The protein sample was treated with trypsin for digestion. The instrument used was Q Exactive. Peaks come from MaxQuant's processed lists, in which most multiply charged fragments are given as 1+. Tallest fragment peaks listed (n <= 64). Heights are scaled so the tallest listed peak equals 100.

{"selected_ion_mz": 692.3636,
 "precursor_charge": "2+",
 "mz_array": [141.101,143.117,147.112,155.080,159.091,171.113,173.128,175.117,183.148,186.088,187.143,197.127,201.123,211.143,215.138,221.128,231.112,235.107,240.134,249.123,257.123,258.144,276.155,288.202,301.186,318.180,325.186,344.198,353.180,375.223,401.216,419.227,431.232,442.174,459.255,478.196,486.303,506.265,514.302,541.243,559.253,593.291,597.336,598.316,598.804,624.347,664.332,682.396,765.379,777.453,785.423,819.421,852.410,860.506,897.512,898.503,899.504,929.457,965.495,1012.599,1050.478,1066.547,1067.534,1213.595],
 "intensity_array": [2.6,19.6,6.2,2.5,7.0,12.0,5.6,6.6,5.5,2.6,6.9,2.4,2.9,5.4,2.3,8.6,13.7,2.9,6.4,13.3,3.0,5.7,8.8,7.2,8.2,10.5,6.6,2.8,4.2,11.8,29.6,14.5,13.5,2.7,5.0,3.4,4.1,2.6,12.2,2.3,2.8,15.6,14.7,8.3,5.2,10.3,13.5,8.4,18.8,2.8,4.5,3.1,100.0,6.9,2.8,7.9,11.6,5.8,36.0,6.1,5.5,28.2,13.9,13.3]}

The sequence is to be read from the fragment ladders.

In neutral form, the 2+ precursor at m/z 692.3636 has a mass of 1382.713 Da.

The y series is read from the C-terminus and starts from water plus a proton (19.018):
y1 147.112: +128.094 = K
y2 276.155: +129.043 = E
y3 375.223: +99.068 = V
y4 506.265: +131.042 = M
y5 593.291: +87.026 = S
y6 664.332: +71.041 = A
y7 765.379: +101.047 = T
y8 852.410: +87.031 = S
y9 965.495: +113.085 = L/I
y10 1066.547: +101.052 = T
Step from the last y ion to MH+: 317.17 = a gap of unknown composition

From the N-terminus, the b series, with one proton (1.007) as its origin:
b2 171.113: +170.106 = a gap that fits A + V, or G + L/I (order open)
b3 318.180: +147.067 = F
b4 419.227: +101.047 = T

Sequence with mass gaps: <170.106>FTLSTASMVEK. Mass does not tell L from I, so L stands for either.

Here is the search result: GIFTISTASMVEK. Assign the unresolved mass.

GI accounts for the 170.106 gap (calc. 170.106).
The whole peptide comes to 1382.712 Da, against 1382.713 measured.

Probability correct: 99%
Assignments: 143.117 a2, 147.112 y1, 171.113 b2, 173.128 internal IS-28, 187.143 internal TI-28, 197.127 internal TI-18, 201.123 internal IS, 215.138 internal TI, 221.128 internal FT-28, 231.112 internal FT-18, 249.123 internal FT, 258.144 y2-18, 276.155 y2, 318.180 b3, 375.223 y3, 401.216 b4-18, 419.227 b4, 506.265 y4, 514.302 b5-18, 593.291 y5, 664.332 y6, 765.379 y7, 852.410 y8, 965.495 y9, 1066.547 y10